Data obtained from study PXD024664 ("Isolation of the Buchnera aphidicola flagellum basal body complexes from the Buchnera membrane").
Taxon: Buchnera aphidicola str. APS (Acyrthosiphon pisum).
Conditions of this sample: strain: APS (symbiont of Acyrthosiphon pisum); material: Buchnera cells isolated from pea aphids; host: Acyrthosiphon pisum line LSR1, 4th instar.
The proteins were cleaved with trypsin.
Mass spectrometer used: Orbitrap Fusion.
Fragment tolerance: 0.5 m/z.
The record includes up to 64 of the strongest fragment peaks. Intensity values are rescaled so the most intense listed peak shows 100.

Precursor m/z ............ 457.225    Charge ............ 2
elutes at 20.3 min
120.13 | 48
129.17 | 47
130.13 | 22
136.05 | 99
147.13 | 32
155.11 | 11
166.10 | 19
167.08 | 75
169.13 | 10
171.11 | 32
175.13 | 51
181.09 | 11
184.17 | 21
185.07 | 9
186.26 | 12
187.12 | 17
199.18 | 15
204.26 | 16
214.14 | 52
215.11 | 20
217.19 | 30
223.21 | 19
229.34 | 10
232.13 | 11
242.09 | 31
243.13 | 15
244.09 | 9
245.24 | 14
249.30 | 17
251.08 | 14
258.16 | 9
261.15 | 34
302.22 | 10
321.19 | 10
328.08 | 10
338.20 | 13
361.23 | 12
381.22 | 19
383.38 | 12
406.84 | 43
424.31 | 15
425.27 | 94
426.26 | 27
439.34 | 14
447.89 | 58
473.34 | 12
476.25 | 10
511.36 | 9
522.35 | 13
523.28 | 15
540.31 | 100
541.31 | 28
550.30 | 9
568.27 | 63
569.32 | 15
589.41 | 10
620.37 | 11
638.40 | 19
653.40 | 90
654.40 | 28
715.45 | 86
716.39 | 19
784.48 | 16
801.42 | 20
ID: YNFDLNK - 75%
Ion assignments: 120.13 (imm F) | 129.17 (y1-H2O) | 147.13 (y1) | 245.24 (y4++) | 261.15 (y2 or b2-NH3) | 425.27 (b3) | 426.26 (b3 13C) | 522.35 (b4-H2O) | 523.28 (b4-NH3) | 540.31 (b4) | 541.31 (b4 13C) | 653.40 (b5) | 654.40 (b5 13C)